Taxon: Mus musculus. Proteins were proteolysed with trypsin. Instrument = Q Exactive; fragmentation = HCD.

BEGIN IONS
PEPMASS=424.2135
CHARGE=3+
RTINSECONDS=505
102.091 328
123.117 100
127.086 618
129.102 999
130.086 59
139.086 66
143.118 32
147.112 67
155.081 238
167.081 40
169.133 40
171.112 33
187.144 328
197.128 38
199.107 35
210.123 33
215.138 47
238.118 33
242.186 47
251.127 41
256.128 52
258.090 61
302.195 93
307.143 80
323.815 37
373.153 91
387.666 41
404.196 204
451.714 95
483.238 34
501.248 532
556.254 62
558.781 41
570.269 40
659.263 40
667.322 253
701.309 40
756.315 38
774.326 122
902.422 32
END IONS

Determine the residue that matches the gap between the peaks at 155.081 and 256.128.
Gap: 101.047 | Match: threonine (T) | Residue mass: 101.048

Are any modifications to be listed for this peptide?
Yes. Modification(s): oxidation on P6, carbamidomethylation on C7 and carbamidomethylation on C10.

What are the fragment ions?
147.112 y1 +K; 307.143 y2 +C[+57.0215]; 404.196 y3 +P; 501.248 y4 +P; 251.127 y4++; 774.326 y6 +P[+15.9949]C[+57.0215]; 387.666 y6++; 902.422 y7 +K; 451.714 y7++; 558.781 y9++ +TI; 155.081 b2 +GP; 256.128 b3 +T; 129.102 y1-H2O; 130.086 y1-NH3; 483.238 y4-H2O; 238.118 b3-H2O; 127.086 a2; 171.112 int. PT-CO; 187.144 int. TI-CO; 197.128 int. TI-H2O; 199.107 int. PT; 215.138 int. TI; 242.186 int. IK; 258.090 int. C[+57.0215]P

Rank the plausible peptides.
GPTIKP[+15.9949]C[+57.0215]PPC[+57.0215]K [fairly high, 90%]

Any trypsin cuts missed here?
There are none.

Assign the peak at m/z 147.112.
Identity of m/z 147.112: y1 - the last residue (K), charge 1+.

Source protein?
Immunoglobulin heavy constant gamma 2A (Ighg2a, P01865), residues 100 to 110 (other genes whose proteins hold it: 5).